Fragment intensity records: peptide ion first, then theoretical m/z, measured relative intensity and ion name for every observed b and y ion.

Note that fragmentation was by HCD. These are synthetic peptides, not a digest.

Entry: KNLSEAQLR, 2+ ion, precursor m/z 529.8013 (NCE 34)
175.119 764 y1
243.145 147 b2
288.203 118 y2
356.229 88 b3
416.262 29 y3
487.299 264 y4
616.341 235 y5
703.373 852 y6
771.400 29 b7
816.457 646 y7
930.500 999 y8

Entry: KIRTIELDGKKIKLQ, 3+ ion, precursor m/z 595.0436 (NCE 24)
147.076 849 y1
260.160 137 y2
371.235 50 b6 2+
388.255 50 y3
407.779 999 y7 2+
427.777 37 b7 2+
465.293 75 y8 2+
485.290 87 b8 2+
501.340 125 y4
513.801 50 b9 2+
521.835 300 y9 2+
577.848 250 b10 2+
629.434 200 y5
641.896 125 b11 2+
693.422 162 y12 2+
698.438 112 b12 2+
741.462 137 b6
762.485 150 b13 2+
828.014 50 y14 2+
969.573 487 b8
1026.594 50 b9

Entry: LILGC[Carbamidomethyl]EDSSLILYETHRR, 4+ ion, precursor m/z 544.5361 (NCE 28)
175.119 40 y1
227.175 220 b2
285.167 10 y4 2+
340.259 30 b3
363.205 10 y8 3+
397.281 20 b4
431.220 170 y6 2+
487.762 430 y7 2+
540.278 30 y13 3+
544.304 999 y8 2+
557.312 40 b5
593.621 90 y14 3+
600.846 290 y9 2+
644.362 260 y10 2+
650.323 70 y16 3+
686.354 40 b6
687.878 280 y11 2+
745.392 220 y12 2+
801.381 70 b7
809.913 170 y13 2+
888.413 10 b8
889.928 60 y14 2+
918.439 130 y15 2+
975.445 40 b9
1088.529 20 b10

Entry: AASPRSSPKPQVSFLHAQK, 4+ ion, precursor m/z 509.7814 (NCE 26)
143.081 143 b2
147.113 71 y1
346.208 71 y3
385.549 143 y10 3+
483.267 143 y4
577.819 285 y10 2+
603.004 214 y16 3+
630.671 143 b18 3+
632.015 999 y17 3+
655.694 642 y18 3+
720.883 143 b14 2+
777.425 71 y14 2+
882.479 143 b9

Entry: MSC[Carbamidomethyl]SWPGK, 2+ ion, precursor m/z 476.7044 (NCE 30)
147.113 90 y1
204.134 130 y2
219.080 130 b2
301.187 999 y3
367.668 60 y6 2+
411.184 30 y7 2+
466.142 10 b4
487.266 120 y4
574.298 150 y5
734.329 310 y6
821.361 579 y7

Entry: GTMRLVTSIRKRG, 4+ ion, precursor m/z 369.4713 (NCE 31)
159.076 40 b2
343.889 10 y9 3+
358.730 40 y6 2+
360.235 10 y3
395.923 90 y10 3+
409.254 310 y7 2+
439.603 999 y11 3+
446.218 40 b4
458.788 80 y8 2+
467.282 30 b12 3+
473.286 90 y12 3+
515.330 70 y9 2+
559.302 20 b5